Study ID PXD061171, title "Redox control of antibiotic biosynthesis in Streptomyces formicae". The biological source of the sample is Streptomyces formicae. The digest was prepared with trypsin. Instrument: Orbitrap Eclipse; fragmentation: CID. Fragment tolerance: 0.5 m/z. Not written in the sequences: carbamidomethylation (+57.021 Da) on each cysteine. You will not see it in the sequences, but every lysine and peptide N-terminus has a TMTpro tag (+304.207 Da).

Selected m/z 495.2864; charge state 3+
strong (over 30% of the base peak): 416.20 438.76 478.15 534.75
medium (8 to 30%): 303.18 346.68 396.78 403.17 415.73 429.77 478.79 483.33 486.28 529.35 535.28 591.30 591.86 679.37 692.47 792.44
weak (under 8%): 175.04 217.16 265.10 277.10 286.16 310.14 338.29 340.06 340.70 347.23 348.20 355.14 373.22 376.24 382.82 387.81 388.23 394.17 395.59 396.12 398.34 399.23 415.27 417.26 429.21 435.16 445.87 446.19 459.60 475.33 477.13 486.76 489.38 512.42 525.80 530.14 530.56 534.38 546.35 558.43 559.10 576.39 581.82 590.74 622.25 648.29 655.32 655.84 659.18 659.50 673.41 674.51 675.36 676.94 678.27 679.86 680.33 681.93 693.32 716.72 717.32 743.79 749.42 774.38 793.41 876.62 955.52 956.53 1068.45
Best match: TSEGLYLLQR - 99%
Modifications: only the fixed ones | Formula: C60[13C]7H111N15[15N]2O20 | Calculated monoisotopic mass: 1482.8367 Da | Precursor mass error: +0.5 ppm | Explained intensity: 51% | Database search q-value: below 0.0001 | Protein's organism: Streptomyces formicae | Residues whose order the peaks leave open: T1-E3
Fragment ions:
* 175.04 = y1
* 286.16 = y2-NH3
* 303.18 = y2
* 346.68 = y5(2+)
* 387.81 = b5-H2O(2+)
* 396.78 = b5(2+)
* 403.17 = y6(2+)
* 416.20 = y3
* 417.26 = y3 isotope
* 475.33 = b2-H2O
* 478.15 = b6(2+)
* 529.35 = y4
* 534.75 = b7(2+)
* 591.30 = b8(2+)
* 622.25 = b3
* 675.36 = y5-NH3
* 679.37 = b4
* 692.47 = y5
* 693.32 = y5 isotope
* 792.44 = b5
* 793.41 = b5 isotope
* 955.52 = b6
* 956.53 = b6 isotope